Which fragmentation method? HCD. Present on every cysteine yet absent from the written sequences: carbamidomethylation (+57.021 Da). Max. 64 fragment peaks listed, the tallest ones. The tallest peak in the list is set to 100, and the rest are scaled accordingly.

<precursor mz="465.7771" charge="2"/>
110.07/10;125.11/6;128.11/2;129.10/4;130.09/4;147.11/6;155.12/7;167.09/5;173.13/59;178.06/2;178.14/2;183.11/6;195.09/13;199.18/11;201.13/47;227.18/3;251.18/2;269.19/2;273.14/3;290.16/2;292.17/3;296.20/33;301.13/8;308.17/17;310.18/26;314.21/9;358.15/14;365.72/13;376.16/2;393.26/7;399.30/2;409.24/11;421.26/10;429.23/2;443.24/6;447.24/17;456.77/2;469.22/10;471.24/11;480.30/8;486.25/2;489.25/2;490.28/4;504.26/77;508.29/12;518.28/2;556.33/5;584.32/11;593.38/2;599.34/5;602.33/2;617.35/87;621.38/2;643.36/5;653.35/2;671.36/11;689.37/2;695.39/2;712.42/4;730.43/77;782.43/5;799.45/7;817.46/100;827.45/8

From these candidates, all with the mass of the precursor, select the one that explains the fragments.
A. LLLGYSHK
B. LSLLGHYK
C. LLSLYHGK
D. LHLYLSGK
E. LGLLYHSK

Answer: B

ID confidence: 99%
Peak assignments:
ion	m/z
imm H	110.07
y1-H2O	129.10
y1-NH3	130.09
y1	147.11
internal-GH-CO	167.09
a2	173.13
b2-H2O	183.11
internal-GH	195.09
internal-LL-CO	199.18
b2	201.13
internal-LL	227.18
internal-HY-CO	273.14
y2-H2O	292.17
b3-H2O	296.20
internal-HY	301.13
internal-LGH	308.17
y2	310.18
b3	314.21
internal-GHY	358.15
y6++	365.72
y7++	409.24
internal-LLGH	421.26
y3-H2O	429.23
y3	447.24
parent-H2O++	456.77
internal-LGHY	471.24
y4-H2O	486.25
y4	504.26
a6	593.38
y5	617.35
b6	621.38
y6	730.43
y7-H2O	799.45
y7	817.46